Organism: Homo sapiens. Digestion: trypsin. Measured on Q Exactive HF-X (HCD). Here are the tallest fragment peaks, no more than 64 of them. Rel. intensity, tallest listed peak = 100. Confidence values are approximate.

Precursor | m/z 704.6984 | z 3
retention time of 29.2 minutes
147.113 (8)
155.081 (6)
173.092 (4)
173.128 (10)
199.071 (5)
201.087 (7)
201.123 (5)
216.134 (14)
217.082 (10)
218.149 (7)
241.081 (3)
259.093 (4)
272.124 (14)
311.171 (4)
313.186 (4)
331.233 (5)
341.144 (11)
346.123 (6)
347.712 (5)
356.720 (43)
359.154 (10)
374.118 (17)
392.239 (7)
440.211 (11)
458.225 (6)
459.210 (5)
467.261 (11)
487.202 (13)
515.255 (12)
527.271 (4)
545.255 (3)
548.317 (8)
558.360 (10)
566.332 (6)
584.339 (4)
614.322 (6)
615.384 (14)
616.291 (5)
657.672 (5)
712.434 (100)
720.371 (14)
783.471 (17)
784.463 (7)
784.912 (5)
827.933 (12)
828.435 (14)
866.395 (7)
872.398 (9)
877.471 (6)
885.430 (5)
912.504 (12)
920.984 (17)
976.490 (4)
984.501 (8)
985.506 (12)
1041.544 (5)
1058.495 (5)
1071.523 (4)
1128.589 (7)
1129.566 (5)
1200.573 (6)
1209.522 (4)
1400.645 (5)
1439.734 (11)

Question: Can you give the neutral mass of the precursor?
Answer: Neutral mass: 2111.073 Da; formula: (m/z − 1.00728) × 3.

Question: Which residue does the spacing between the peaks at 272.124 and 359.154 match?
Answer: The spacing comes out at 87.030. That corresponds to serine (S), residue mass 87.032.

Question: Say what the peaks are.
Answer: 147.113 [y1], 558.360 [y5], 615.384 [y6], 712.434 [y7], 356.720 [y7++], 783.471 [y8], 392.239 [y8++], 1128.589 [y11], 1439.734 [y14], 720.371 [y14++], 827.933 [y16++], 877.471 [y17++], 920.984 [y18++], 614.322 [y18+++], 985.506 [y19++], 272.124 [b3], 359.154 [b4], 458.225 [b5], 545.255 [b6], 885.430 [b9], 984.501 [b10], 1071.523 [b11], 1200.573 [b12], 1400.645 [b14], 347.712 [y7-H2O++], 341.144 [b4-H2O], 440.211 [b5-H2O], 155.081 [PG internal], 173.092 [AE-CO internal], 199.071 [ES-H2O internal], 201.087 [AE internal], 216.134 [SK internal], 217.082 [ES internal], 241.081 [EE-H2O internal], 259.093 [EE internal], 313.186 [SKP internal], 346.123 [SEE internal], 467.261 [PGPSK internal], 566.332 [PGPSKV internal], 828.435 [y16++ 13C]

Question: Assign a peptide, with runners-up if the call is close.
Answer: AAESVSKPDVSEEAPGPSKVK
ID confidence: firm, 99%